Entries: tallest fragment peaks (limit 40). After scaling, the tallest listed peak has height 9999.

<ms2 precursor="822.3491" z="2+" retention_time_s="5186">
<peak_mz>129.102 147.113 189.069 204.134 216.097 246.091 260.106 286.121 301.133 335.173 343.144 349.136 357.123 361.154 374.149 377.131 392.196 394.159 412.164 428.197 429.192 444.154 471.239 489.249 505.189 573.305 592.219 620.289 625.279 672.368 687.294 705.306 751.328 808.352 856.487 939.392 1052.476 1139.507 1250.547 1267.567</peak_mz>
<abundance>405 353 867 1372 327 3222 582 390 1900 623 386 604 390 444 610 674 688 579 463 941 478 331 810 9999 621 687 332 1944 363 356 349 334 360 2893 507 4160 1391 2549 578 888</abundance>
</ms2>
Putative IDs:
- MGGMQSIMGMMPGMGK (prob. 99%)
Monoisotopic mass: 1642.6832 Da
Precursor mass error: +0.3 ppm
Intensity explained: 83%
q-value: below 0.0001
Source protein: Signal recognition particle protein (ffh, A1B8V0)
Location: 344-359
Species: Paracoccus denitrificans
Measured neutral mass: 1642.684 Da
Stretches of unproven order: M1-G2
Ion assignments:
129.102 → y1-H2O
147.113 → y1
189.069 → b2
204.134 → y2
216.097 → int QS
246.091 → b3
260.106 → int MQ
286.121 → int MPG
335.173 → y3
343.144 → int PGMG
349.136 → a4
374.149 → int GGMQ
377.131 → b4
392.196 → y4
489.249 → y5
505.189 → b5
592.219 → b6
620.289 → y6
625.279 → y12-H2O++
687.294 → b7-H2O
705.306 → b7
751.328 → y7
808.352 → y8
939.392 → y9
1052.476 → y10
1139.507 → y11
1250.547 → y12-NH3
1267.567 → y12

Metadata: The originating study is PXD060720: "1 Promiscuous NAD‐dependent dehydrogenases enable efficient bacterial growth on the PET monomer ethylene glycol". The sample comes from Paracoccus denitrificans SD1. Recorded for this sample: material: cells. Proteolytic enzyme: trypsin. Tandem mass spectra were obtained on Orbitrap Exploris 480 by means of HCD fragmentation.